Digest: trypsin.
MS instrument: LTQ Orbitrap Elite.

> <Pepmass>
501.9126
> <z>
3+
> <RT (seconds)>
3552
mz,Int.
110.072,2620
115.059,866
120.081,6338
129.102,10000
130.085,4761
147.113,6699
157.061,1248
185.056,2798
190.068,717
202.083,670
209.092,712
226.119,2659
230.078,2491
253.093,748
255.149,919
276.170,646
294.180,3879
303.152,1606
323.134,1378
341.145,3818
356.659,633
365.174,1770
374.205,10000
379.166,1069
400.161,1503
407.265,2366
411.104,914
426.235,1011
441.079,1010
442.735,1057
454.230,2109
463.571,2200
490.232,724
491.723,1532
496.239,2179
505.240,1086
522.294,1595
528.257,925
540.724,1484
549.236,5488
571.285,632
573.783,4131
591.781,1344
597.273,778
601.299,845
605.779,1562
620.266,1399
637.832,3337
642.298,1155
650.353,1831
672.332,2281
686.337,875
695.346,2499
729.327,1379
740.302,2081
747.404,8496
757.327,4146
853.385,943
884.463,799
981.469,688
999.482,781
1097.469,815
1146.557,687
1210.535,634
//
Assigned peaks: 147.113 y1, 294.180 y2, 407.265 y3, 522.294 y4, 650.353 y5, 747.404 y6, 374.205 y6^2, 884.463 y7, 442.735 y7^2, 999.482 y8, 1146.557 y9, 573.783 y9^2, 637.832 y10^2, 695.346 y11^2, 230.078 b2, 505.240 b4, 620.266 b5, 757.327 b6, 379.166 b6^2, 491.723 b8^2, 1097.469 b9, 549.236 b9^2, 605.779 b10^2, 129.102 y1-H2O, 130.085 y1-NH3, 276.170 y2-H2O, 981.469 y8-H2O, 686.337 y11-H2O^2, 341.145 b3-NH3, 740.302 b6-NH3, 540.724 b9-NH3^2, 202.083 a2, 729.327 a6, 496.239 precursor-NH3^3, 226.119 int PQ, 253.093 int DH, 400.161 int FDH, 454.230 int PQDI, 528.257 int KFDH, 601.299 int PQDIF, 110.072 immonium H, 120.081 immonium F
Peptide candidates:
* NS(+27.99)KFDHPQDIFK, likely
* (+27.99)-NSKFDHPQDIFK, unlikely
Too few site-determining ions to place the modification firmly.
Protein match: Uncharacterized protein (POCTA_138.1.T0030431, A0A8S1RZB4)
Location: 3671-3682